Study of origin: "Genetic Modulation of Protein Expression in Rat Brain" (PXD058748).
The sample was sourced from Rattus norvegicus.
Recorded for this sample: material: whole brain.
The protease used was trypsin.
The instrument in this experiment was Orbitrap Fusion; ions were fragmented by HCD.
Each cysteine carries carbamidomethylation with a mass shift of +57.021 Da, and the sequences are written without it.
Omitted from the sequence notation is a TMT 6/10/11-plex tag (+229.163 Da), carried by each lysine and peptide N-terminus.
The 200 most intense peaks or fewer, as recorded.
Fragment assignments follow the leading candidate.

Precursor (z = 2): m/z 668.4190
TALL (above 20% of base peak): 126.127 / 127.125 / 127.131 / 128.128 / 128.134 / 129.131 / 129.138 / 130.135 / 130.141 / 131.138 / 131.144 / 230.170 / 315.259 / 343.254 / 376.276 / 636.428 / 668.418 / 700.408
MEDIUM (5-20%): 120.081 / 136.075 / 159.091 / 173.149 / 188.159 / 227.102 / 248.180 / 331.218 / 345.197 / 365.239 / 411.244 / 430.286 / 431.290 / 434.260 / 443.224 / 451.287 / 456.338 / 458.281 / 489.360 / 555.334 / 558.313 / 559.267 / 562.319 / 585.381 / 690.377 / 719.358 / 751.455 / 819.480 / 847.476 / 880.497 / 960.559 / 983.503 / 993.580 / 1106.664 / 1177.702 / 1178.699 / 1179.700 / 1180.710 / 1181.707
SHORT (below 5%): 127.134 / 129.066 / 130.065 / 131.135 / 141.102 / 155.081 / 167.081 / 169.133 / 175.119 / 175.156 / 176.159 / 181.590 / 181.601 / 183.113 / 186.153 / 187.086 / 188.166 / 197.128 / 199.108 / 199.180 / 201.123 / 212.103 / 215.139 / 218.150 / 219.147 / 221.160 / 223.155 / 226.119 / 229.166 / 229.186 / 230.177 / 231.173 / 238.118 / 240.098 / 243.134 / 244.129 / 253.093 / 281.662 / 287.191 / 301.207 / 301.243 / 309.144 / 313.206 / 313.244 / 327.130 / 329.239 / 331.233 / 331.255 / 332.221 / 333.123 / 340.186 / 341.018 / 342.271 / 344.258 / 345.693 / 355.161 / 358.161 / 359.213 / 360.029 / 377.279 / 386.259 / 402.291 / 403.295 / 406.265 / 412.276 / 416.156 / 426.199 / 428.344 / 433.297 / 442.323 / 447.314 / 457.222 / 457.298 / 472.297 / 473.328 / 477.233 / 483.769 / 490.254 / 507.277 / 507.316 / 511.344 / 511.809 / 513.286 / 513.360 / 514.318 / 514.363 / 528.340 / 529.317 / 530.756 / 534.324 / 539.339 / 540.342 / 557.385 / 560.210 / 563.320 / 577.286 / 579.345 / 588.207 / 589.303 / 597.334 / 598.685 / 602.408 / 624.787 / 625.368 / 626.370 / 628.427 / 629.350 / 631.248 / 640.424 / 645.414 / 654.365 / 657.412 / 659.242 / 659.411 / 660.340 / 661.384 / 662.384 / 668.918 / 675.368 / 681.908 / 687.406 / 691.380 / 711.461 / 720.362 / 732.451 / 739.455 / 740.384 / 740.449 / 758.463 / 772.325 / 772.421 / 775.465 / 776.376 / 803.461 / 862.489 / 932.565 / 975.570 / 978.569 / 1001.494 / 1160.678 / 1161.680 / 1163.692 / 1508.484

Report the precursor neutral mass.
1334.823 Da, found by subtracting 1.00728 from the m/z and multiplying the difference by 2.

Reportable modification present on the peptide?
The answer is no.

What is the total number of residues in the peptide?
Its length is 7 residues.

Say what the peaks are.
imm F at 120.081, reporter ion at 126.127, reporter ion at 127.125, reporter ion at 127.131, reporter ion at 127.134, reporter ion at 128.128, reporter ion at 128.134, reporter ion at 129.131, reporter ion at 129.138, reporter ion at 130.135, reporter ion at 130.141, reporter ion at 131.135, reporter ion at 131.138, reporter ion at 131.144, whole tag at 230.170, whole tag iso1 at 231.173, a1 at 315.259, b1 at 343.254, b1 iso1 at 344.258, int LED at 358.161, y1 at 376.276, y1 iso1 at 377.279, a2 at 428.344, b2 at 456.338, y2 at 489.360, a3 at 557.385, b3 at 585.381, y3 at 636.428, parent-H2O++ at 659.411, parent++ at 668.418, parent++ iso1 at 668.918, b4 at 700.408, y4 at 751.455, a5 at 819.480, b5 at 847.476, y5-H2O at 862.489, y5 at 880.497, a6 at 932.565, b6 at 960.559, y6-H2O at 975.570, y6 at 993.580

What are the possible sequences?
LLEDFLK (prob. 99%)